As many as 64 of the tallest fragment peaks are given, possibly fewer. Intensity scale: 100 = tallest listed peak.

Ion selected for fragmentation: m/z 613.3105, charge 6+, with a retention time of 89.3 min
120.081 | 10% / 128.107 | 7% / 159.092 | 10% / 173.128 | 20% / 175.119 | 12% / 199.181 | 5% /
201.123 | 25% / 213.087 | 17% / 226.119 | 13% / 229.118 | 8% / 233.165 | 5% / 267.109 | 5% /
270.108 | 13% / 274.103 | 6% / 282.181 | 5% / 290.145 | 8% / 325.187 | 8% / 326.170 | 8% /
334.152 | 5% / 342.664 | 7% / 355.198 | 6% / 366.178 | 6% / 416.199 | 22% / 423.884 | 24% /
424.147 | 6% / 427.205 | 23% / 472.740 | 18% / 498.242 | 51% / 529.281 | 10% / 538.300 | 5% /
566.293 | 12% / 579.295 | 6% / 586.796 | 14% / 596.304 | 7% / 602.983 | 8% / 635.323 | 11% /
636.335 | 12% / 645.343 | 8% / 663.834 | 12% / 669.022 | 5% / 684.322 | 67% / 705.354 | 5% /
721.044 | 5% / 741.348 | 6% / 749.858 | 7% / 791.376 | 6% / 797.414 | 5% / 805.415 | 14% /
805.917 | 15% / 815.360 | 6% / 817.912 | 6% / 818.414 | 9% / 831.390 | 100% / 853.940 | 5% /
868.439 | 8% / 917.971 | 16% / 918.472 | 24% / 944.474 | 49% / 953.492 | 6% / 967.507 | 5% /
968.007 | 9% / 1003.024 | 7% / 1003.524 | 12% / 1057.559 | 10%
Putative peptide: VTVEHPDKLEEK(+57.02)FPQVAATGDGPDIIFWAHDR (very low, 25%) / VTVEHPDK(+57.02)LEEKFPQVAATGDGPDIIFWAHDR (very low, 20%) / VTVEHPDKLEE(+57.02)KFPQVAATGDGPDIIFWAHDR (very low, 10%) / VTVEHPD(+57.02)KLEEKFPQVAATGDGPDIIFWAHDR (very low, 10%) / other (very low, 35%)
Peak assignments, assuming the first: imm. F at 120.081; imm. W at 159.092; a2 at 173.128; y1 at 175.119; b2 at 201.123; int PD at 213.087; int PQ at 226.119; int VE at 229.118; int EH at 267.109; int DGP at 270.108; int TGD at 274.103; b3-H2O at 282.181; y2 at 290.145; int PQV at 325.187; int PDI at 326.170; y5-NH3++ at 334.152; y5++ at 342.664; int VEH at 366.178; y6++ at 416.199; y10+++ at 423.884; y3 at 427.205; y7++ at 472.740; y4 at 498.242; y8++ at 529.281; a5 at 538.300; b5 at 566.293; y9++ at 586.796; y10++ at 635.323; b16+++ at 645.343; y11++ at 663.834; b17+++ at 669.022; y5 at 684.322; y13-NH3++ at 741.348; y13++ at 749.858; y14-H2O++ at 791.376; b13++ at 805.415; b13++ 13C at 805.917; y6 at 831.390; b14++ at 853.940; b15++ at 917.971; b15++ 13C at 918.472; y7 at 944.474; b16++ at 967.507; b16++ 13C at 968.007; b17++ at 1003.024; b17++ 13C at 1003.524; y8 at 1057.559

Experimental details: Taxonomy: Homo sapiens. Sample conditions: material: recombinant DNMT3A1 (1-427) in complex with H3Kc36me2 nucleosomes; treatment: EDC/sulfo-NHS cross-linking; extract: gel bands above DNMT3A1 1-427, tryptic digest. Protease: trypsin. Run on Orbitrap Fusion Lumos.